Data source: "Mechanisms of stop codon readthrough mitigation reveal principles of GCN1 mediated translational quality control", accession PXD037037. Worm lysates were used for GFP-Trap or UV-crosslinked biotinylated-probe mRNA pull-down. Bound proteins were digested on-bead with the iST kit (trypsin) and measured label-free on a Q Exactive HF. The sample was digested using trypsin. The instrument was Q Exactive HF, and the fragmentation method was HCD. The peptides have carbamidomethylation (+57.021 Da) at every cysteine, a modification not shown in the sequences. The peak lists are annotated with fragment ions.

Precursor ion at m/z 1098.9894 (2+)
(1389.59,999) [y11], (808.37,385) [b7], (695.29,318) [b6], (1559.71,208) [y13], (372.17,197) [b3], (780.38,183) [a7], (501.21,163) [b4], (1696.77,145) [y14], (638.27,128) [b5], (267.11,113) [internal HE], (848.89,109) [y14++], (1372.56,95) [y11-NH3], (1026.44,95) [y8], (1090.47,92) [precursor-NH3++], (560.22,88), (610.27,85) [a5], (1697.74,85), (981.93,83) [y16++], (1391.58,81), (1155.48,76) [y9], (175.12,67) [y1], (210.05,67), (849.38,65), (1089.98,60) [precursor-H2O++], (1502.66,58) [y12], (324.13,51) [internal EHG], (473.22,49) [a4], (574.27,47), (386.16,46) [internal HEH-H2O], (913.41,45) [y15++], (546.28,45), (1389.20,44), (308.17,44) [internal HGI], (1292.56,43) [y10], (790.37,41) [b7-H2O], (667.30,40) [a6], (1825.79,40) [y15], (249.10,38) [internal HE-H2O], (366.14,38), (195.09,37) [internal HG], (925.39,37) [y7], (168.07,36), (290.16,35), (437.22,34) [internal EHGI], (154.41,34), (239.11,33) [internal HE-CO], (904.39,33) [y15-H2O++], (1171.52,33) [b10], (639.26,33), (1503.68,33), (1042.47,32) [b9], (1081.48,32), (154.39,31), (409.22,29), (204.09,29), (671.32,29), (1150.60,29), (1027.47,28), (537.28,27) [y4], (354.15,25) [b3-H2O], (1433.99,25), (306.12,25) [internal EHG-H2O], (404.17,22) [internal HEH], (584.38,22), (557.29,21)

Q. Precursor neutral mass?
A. It comes to 2195.964 Da, via (m/z − 1.00728) × 2.

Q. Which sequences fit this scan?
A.
  YAHEHGIPHETCNNYQAR, probability 0.99

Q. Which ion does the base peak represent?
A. m/z 1389.59 is y11: the last 11 residues (PHETCNNYQAR), charge 1+.

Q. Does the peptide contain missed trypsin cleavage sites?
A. Zero missed sites.